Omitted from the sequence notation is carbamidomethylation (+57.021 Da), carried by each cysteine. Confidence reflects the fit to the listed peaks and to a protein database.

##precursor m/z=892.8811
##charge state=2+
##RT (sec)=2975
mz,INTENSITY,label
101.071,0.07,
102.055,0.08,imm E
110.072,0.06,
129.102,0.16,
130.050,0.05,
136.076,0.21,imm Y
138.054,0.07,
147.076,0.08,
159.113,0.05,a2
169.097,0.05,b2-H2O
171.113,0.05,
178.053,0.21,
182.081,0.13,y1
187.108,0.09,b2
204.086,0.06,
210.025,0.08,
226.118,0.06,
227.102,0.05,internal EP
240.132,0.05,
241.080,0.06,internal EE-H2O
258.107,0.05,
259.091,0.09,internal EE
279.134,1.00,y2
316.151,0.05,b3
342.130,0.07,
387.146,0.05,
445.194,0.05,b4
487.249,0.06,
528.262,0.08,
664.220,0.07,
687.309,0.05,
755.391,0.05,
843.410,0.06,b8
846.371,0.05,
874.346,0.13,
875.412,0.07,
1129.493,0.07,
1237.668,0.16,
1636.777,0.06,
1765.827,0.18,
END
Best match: SVEESTPISCETGEPY (confidence 90%)
Modified residues: only the fixed ones | Formula: C74H113N17O32S | Intensity explained: 47% | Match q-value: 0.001 | Precursor neutral mass: 1783.748 Da

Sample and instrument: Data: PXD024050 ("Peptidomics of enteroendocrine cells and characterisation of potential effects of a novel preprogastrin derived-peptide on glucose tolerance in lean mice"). Biological source: Mus musculus. Enzyme: none (no digestion step). The instrument was Q Exactive.